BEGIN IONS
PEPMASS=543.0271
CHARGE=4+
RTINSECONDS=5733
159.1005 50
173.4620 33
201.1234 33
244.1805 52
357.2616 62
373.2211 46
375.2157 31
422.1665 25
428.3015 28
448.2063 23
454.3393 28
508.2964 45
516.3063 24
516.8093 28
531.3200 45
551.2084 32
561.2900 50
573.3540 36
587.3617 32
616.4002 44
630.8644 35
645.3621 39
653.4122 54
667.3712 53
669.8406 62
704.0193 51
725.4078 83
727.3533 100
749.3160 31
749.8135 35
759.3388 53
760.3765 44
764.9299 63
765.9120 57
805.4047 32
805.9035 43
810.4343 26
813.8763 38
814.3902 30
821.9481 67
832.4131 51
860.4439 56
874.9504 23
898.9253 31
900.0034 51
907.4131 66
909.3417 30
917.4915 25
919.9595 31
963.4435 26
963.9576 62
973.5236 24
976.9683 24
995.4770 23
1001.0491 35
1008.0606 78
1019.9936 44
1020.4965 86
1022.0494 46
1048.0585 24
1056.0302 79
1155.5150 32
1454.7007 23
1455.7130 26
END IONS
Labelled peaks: [(244.1805, "z2"), (357.2616, "z3"), (428.3015, "z4"), (653.4122, "z7"), (508.2964, "z10++"), (669.8406, "z12++"), (727.3533, "z13++"), (805.4047, "z14++"), (976.9683, "z17++"), (448.2063, "c4"), (561.2900, "c5"), (832.4131, "c7"), (995.4770, "c8"), (1155.5150, "c9"), (759.3388, "c12++"), (907.4131, "c16++"), (963.9576, "c17++"), (1020.4965, "c18++"), (1454.7007, "z13+H"), (805.9035, "z14++ M+1"), (1455.7130, "z13+H M+1")]
Best candidate: SLDDLRDYC(cam)QPHAPGALLK (99%)
Modified residues: carbamidomethylation on C9
Chemical formula: C94H149N27O30S
Calculated mass: 2168.0684 Da
Explained intensity: 36%
Bond coverage: 12 of 18
Neutral mass: 2168.079 Da
Residues whose order the peaks leave open: S1-L2, Q10-H12, A13-G15

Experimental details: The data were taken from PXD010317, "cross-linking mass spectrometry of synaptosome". The sample derives from Mus musculus. Conditions of this sample: run type: fraction series; strain: C57BL/6; material: cerebellum; extract: synaptosome fraction; treatment: DSSO cross-linking; fraction: SCX fraction 18. Digestion of the proteins employed trypsin. Data were collected with ETD fragmentation on LTQ Orbitrap Elite.